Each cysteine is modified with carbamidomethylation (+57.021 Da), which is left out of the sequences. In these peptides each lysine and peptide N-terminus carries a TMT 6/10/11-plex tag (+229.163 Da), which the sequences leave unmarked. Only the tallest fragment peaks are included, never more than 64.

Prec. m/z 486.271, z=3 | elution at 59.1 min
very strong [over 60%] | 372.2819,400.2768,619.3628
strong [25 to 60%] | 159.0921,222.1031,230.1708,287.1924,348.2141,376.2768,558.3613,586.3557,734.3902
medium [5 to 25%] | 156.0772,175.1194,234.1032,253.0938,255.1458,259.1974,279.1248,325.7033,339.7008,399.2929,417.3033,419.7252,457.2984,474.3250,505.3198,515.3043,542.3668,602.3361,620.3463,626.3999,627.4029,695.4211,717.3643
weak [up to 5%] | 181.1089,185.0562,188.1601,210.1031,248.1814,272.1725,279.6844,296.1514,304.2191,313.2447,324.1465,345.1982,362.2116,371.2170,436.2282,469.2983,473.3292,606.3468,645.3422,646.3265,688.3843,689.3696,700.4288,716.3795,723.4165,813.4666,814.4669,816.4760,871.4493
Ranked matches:
- GIWHN[Deamidated]NEK (confidence 0.98)
Elemental formula: C60[13C]8H103N15[15N]2O18
Calculated mass: 1455.7876 Da
Intensity explained: 65%
Taxon: Mus musculus
Precursor neutral mass: 1455.791 Da
Residues the ladder does not order: none
Annotation: 400.2768 = b(2), 372.2819 = a(2), 619.3628 = y(3), 230.1708 = cleaved tag, 586.3557 = b(3), 287.1924 = b(1), 376.2768 = y(1), 734.3902 = y(4), 558.3613 = a(3), 159.0921 = Imm-W, 505.3198 = y(2), 253.0938 = int HN[Deamidated], 419.7252 = b(5)²⁺, 717.3643 = y(4)-NH3, 602.3361 = y(3)-NH3, 695.4211 = a(4), 259.1974 = a(1), 362.2116 = b(4)²⁺, 716.3795 = y(4)-H2O, 436.2282 = y(5)²⁺, 324.1465 = int WH, 296.1514 = int WH-CO, 723.4165 = b(4), 871.4493 = y(5)

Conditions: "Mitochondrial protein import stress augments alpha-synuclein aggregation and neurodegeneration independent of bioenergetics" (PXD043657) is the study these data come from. Derived from Mus musculus. Conditions of this sample: material: spinal cord, Triton X-100 insoluble fraction; extract: 0.5% Triton X-100 insoluble fraction. The digesting enzyme was trypsin. MS/MS acquired on Orbitrap Fusion Lumos.